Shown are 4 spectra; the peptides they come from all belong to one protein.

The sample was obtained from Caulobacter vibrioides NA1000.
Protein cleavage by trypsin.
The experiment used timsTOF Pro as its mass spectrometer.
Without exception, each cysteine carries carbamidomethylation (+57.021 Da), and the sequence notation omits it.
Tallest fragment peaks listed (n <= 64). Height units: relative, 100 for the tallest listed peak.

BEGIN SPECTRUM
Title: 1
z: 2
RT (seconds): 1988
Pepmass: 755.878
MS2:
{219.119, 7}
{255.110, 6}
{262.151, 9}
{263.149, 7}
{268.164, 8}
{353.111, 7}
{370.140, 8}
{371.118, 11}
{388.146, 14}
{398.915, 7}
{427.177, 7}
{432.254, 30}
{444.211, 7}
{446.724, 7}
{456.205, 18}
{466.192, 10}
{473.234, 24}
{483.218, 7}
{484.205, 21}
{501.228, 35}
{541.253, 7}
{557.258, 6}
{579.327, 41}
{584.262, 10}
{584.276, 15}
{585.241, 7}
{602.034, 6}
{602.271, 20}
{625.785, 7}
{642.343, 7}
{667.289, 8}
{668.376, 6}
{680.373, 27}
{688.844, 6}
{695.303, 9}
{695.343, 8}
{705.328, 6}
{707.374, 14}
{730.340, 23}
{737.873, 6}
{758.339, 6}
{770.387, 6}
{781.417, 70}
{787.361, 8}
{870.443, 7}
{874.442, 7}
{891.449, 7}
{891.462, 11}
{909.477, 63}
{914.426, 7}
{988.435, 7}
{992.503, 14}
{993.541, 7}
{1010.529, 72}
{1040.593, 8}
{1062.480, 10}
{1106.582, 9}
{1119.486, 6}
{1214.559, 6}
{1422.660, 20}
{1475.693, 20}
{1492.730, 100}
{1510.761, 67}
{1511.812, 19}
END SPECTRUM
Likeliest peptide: GTNDLTQTTFGISR
ID confidence: secure
Ion assignments:
mz,ion
262.151,y2
432.254,y4
579.327,y5
680.373,y6
781.417,y7
909.477,y8
1010.529,y9
388.146,b4
501.228,b5
602.271,b6
730.340,b7
891.462,y8-H2O
446.724,y8-NH3(2+)
992.503,y9-H2O
1106.582,y10-NH3
255.110,b3-H2O
370.140,b4-H2O
371.118,b4-NH3
483.218,b5-H2O
484.205,b5-NH3
584.262,b6-H2O
585.241,b6-NH3
914.426,b9-H2O
1062.480,b10-NH3
1119.486,b11-NH3
473.234,a5
444.211,int TNDL

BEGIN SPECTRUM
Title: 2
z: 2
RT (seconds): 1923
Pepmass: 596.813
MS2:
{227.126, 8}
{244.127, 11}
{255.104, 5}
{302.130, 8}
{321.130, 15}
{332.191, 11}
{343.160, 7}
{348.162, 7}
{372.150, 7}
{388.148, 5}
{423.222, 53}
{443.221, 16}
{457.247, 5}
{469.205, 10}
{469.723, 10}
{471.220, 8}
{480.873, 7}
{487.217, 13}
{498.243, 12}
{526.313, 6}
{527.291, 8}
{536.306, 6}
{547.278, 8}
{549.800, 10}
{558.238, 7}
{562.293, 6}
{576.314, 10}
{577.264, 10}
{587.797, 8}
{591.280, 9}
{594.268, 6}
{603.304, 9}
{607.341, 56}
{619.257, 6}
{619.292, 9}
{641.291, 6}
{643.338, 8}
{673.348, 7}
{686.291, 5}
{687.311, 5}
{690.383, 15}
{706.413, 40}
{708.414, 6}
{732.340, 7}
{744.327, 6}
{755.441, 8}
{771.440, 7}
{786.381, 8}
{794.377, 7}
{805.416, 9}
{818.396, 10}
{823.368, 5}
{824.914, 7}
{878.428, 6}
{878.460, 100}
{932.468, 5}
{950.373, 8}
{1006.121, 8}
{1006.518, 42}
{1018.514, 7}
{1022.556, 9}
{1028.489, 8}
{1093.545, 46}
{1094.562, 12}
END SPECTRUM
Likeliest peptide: VSGAGDVAIFEK
ID confidence: secure
Ion assignments:
mz,ion
423.222,y3
536.306,y4
607.341,y5
706.413,y6
878.460,y8
1006.518,y10
1093.545,y11
547.278,y11(2+)
244.127,b3
487.217,b6
932.468,y9-NH3
469.205,b6-H2O
1028.489,b11-H2O
343.160,int AGDV

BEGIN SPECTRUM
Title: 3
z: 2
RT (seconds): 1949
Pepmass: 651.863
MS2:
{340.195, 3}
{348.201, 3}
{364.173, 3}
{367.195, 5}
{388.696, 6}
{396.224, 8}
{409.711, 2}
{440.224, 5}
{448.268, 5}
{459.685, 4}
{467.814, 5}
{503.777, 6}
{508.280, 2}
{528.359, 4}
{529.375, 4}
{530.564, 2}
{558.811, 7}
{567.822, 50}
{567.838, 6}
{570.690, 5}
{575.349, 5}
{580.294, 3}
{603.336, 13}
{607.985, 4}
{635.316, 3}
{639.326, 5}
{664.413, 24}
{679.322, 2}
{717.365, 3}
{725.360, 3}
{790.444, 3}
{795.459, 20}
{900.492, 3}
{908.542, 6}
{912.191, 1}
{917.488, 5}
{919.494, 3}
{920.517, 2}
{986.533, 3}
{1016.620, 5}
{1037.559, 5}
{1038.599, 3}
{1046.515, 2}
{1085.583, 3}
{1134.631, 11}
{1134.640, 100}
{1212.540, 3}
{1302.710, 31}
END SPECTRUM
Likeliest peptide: PAPEIMHPLVAK
ID confidence: secure
Ion assignments:
mz,ion
664.413,y6
795.459,y7
908.542,y8
1134.631,y10
567.822,y10(2+)
603.336,y11(2+)
508.280,b5
639.326,b6
388.696,b7(2+)
1085.583,b10
558.811,y10-H2O(2+)

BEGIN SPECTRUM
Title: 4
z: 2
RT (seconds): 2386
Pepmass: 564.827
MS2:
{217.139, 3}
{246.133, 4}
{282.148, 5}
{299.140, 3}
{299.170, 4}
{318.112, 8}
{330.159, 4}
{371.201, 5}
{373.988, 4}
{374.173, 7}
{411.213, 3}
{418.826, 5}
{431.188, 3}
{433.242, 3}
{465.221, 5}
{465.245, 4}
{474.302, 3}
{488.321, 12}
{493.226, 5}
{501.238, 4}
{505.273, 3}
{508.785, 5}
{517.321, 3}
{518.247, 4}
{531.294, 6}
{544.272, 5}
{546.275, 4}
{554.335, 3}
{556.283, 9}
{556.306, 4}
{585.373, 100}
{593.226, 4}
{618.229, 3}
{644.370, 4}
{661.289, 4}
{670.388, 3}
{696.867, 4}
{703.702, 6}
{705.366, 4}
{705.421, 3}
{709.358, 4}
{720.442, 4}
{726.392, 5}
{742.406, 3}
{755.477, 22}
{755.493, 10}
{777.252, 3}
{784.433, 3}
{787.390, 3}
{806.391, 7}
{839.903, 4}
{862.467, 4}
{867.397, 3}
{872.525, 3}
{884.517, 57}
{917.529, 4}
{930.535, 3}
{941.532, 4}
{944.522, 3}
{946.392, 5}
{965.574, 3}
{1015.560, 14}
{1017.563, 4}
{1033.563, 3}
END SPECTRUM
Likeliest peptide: IMEGLPVTIR
ID confidence: secure
Ion assignments:
mz,ion
488.321,y4
585.373,y5
755.477,y7
884.517,y8
1015.560,y9
374.173,b3
431.188,b4
544.272,b5
217.139,a2
556.306,prec-NH3(2+)
318.112,int MEG

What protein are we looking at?
Pyruvate, phosphate dikinase (CCNA_01538, A0A0H3C7L8).

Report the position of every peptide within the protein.
VSGAGDVAIFEK (488-499), IMEGLPVTIR (628-637), PAPEIMHPLVAK (719-730), GTNDLTQTTFGISR (786-799).

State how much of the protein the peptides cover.
Of the 896 residues in the protein, the peptides cover 48, or 5%.